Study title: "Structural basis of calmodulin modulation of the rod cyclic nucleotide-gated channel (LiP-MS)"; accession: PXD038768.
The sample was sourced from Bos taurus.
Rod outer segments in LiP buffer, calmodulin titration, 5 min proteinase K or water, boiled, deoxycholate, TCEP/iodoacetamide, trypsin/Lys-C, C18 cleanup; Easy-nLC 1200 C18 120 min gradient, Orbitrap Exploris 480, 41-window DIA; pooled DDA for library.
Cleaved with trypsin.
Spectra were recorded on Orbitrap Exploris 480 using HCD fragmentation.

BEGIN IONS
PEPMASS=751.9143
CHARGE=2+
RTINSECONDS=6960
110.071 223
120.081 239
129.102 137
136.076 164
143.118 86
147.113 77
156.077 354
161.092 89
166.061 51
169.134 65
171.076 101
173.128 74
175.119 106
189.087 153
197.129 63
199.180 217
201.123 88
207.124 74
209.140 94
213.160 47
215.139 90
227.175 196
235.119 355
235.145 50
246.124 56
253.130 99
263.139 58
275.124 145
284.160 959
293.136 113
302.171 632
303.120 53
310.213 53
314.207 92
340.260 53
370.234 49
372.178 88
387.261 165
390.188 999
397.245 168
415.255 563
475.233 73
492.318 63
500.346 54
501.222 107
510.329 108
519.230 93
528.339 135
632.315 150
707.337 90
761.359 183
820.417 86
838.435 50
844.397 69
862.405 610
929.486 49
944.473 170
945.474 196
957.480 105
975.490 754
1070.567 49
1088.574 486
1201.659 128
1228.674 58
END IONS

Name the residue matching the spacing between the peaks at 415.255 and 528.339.
The spacing comes out at 113.084. That corresponds to leucine or isoleucine (L/I), residue mass 113.084.

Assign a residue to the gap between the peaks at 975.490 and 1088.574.
Between the peaks lies a gap of 113.084, matching leucine or isoleucine (L/I), for which the residue mass is 113.084.

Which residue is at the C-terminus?
Residue: histidine (H).

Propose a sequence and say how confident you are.
TSLLILTELEPHH [high, 99%]

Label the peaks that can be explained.
* 156.077 = y1
* 293.136 = y2
* 390.188 = y3
* 519.230 = y4
* 632.315 = y5
* 761.359 = y6
* 862.405 = y7
* 975.490 = y8
* 1088.574 = y9
* 1201.659 = y10
* 189.087 = b2
* 302.171 = b3
* 415.255 = b4
* 528.339 = b5
* 275.124 = y2-H2O
* 501.222 = y4-H2O
* 372.178 = y6-H2O^2
* 844.397 = y7-H2O
* 957.480 = y8-H2O
* 1070.567 = y9-H2O
* 171.076 = b2-H2O
* 284.160 = b3-H2O
* 397.245 = b4-H2O
* 510.329 = b5-H2O
* 161.092 = a2
* 387.261 = a4
* 500.346 = a5
* 173.128 = internal SL-CO
* 197.129 = internal LT-H2O
* 199.180 = internal LL-CO
* 201.123 = internal SL
* 207.124 = internal PH-CO
* 215.139 = internal LT
* 227.175 = internal LL
* 235.119 = internal PH
* 314.207 = internal SLL
* 340.260 = internal LLI
* 110.071 = Imm-H

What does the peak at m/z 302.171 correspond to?
It is b3 at m/z 302.171: the first 3 residues (TSL), charge 1+.

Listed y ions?
y1, y2, y3, y4, y5, y6, y7, y8, y9 and y10.

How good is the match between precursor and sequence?
Error in ppm: 0.0 (calculated m/z 751.9143).

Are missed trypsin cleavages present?
No missed sites.